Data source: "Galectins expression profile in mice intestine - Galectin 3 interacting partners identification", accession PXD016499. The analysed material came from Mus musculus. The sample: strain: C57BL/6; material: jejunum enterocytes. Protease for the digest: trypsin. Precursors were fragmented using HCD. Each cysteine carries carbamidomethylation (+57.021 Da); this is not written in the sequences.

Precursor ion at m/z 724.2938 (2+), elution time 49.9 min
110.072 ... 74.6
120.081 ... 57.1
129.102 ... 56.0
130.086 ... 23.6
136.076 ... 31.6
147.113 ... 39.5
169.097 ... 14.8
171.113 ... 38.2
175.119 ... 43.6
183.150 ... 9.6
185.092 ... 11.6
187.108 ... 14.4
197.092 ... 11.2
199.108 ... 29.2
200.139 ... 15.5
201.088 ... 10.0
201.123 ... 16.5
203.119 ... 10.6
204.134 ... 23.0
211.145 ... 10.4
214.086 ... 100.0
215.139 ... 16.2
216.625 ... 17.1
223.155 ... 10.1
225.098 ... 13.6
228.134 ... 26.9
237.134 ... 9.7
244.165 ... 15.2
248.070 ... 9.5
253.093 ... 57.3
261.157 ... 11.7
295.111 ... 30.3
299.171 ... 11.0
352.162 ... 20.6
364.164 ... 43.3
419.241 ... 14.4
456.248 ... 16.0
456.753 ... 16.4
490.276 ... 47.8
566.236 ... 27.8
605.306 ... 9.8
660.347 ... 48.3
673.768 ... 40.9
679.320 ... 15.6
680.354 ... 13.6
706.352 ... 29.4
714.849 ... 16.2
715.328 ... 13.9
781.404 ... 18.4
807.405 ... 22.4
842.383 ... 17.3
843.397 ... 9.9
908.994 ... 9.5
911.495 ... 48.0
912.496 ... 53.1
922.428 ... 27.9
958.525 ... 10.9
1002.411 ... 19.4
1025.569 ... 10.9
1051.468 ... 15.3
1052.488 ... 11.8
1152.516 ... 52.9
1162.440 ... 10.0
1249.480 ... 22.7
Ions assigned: y1 +K = 147.113 | y2 +G = 204.134 | y3 +C = 364.164 | y4 +W[Oxidation] = 566.236 | y5 +L = 679.320 | y6 +Y = 842.383 | y7 +C = 1002.411 | y8 +C = 1162.440 | y9 +S = 1249.480 | y10++ +P = 673.768 | b2 +TP = 199.108 | y1-H2O = 129.102 | y1-NH3 = 130.086 | y2-NH3 = 187.108 | a2 = 171.113 | Imm-Y = 136.076
Suggested sequence: TPSCCYLW[Oxidation]CGK, probability 90%
Monoisotopic mass: 1446.5730 Da
Precursor mass error: +0.0 ppm
Intensity explained: 28%
Bonds covered: 10 of 10
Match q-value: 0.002
Taxon: Mus musculus
Measured neutral mass: 1446.573 Da